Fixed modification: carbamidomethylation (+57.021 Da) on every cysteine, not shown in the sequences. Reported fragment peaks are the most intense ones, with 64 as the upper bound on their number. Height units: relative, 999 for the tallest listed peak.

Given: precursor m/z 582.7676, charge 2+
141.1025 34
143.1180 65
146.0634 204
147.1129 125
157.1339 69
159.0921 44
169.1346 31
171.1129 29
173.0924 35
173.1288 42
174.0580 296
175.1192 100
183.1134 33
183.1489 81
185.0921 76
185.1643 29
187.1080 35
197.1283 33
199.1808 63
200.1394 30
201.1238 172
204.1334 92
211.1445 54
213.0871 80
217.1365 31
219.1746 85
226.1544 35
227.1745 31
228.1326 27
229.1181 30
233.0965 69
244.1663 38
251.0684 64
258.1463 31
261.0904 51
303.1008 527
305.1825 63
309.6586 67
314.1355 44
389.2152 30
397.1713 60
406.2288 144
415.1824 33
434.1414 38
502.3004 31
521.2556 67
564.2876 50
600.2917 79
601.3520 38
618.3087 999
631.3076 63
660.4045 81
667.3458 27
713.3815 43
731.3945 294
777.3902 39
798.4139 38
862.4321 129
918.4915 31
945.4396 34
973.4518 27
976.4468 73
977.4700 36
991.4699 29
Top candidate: (+26)-M(ox)EMLPDTTGK (fairly confident, 90%)
Mass error: +0.3 ppm
Matched intensity: 65%
Neutral mass: 1163.521 Da
Residues whose order the peaks leave open: none
Ion assignments: 618.3087: y_6+ | 303.1008: b_2+ | 174.0580: b_1+ | 731.3945: y_7+ | 146.0634: a_1+ | 406.2288: y_4+ | 862.4321: y_8+ | 147.1129: y_1+ | 204.1334: y_2+ | 183.1489: int LP-CO | 213.0871: int PD | 185.0921: int PD-CO | 233.0965: int EM-CO | 309.6586: y_6++ | 521.2556: y_5+ | 305.1825: y_3+ | 211.1445: int LP | 261.0904: int EM | 314.1355: int PDT | 713.3815: y_7-H2O+ | 434.1414: b_3+ | 187.1080: y_2-NH3+ | 415.1824: int PDTT | 991.4699: y_9+

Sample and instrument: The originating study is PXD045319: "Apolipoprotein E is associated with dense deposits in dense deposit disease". The sample was obtained from Homo sapiens. Experimental condition: material: laser-microdissected glomeruli (FFPE kidney biopsy); clinical group: C3 glomerulonephritis. The sample was digested using trypsin.